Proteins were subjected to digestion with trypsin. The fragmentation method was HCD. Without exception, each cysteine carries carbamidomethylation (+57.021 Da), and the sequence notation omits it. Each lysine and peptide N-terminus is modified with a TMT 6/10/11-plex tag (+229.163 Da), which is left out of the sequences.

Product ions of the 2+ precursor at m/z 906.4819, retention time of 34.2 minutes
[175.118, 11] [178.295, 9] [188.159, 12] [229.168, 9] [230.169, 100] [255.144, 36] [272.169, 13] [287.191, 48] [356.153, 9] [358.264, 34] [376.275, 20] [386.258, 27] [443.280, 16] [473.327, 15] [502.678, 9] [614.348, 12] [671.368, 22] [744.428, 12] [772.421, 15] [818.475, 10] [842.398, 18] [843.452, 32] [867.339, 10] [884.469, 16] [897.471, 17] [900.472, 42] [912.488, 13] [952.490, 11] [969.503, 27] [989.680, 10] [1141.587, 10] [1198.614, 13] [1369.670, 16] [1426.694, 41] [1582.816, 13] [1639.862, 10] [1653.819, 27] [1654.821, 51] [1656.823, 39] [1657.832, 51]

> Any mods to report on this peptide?
The answer is no.

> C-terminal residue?
R, arginine.

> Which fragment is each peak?
175.12 y1
230.17 intact tag
255.14 y2-NH3
272.17 y2
287.19 b1
358.26 a2
386.26 b2
443.28 b3
614.35 b6
671.37 b7
772.42 b8
843.45 b9
897.47 parent-H2O²⁺
900.47 b10
912.49 y10
952.49 y11-NH3
969.50 y11
1141.59 b13
1198.61 b14
1369.67 y17
1426.69 y18

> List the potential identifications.
GVGGGGGTAGPGSGAGTLPR
Assignment confidence: near certain

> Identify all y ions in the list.
y1, y2, y10, y11, y17 and y18.

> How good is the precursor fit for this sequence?
The m/z should be 906.4817 in theory, so the error is +0.2 ppm.

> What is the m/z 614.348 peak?
m/z 614.348: b6, the first 6 residues (GVGGGG), charge 1+.

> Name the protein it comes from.
Mitochondrial import receptor subunit TOM70 (Tomm70, Q9CZW5, Mus musculus), residues 22 to 41; number of other genes with the same peptide: 1.